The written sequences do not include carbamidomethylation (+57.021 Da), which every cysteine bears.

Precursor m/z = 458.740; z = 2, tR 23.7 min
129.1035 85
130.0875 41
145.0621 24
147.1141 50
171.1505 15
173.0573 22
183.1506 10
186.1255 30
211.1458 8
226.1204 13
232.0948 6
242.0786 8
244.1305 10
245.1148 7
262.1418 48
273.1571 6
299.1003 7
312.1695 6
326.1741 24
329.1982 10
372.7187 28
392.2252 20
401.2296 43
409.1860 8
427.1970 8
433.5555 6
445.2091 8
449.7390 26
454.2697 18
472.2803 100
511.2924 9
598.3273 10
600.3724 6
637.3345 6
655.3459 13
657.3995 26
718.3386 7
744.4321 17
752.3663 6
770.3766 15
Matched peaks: 147.1141 [y1], 262.1418 [y2], 472.2803 [y4], 600.3724 [y5], 657.3995 [y6], 744.4321 [y7], 372.7187 [y7++], 401.2296 [y8++], 173.0573 [b2], 445.2091 [b5], 655.3459 [b7], 770.3766 [b8], 129.1035 [y1-H2O], 130.0875 [y1-NH3], 244.1305 [y2-H2O], 245.1148 [y2-NH3], 454.2697 [y4-H2O], 392.2252 [y8-H2O++], 242.0786 [b3-H2O], 299.1003 [b4-H2O], 427.1970 [b5-H2O], 637.3345 [b7-H2O], 752.3663 [b8-H2O], 145.0621 [a2], 232.0948 [a3], 449.7390 [p-H2O++], 183.1506 [internal PI-CO], 186.1255 [internal GK], 211.1458 [internal PI], 273.1571 [internal SGK], 326.1741 [internal PID]
Putative peptide: N(deam)GSGKPIDK
Confidence in the match: 0.90
Modifications: deamidation on N1
Formula: C38H65N11O15
Calculated monoisotopic mass: 915.4662 Da
Matched intensity: 90%
Taxon: Homo sapiens
Neutral mass: 915.465 Da
Residues the ladder does not order: P6-I7

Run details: Taxon: Homo sapiens. Fragmentation: HCD.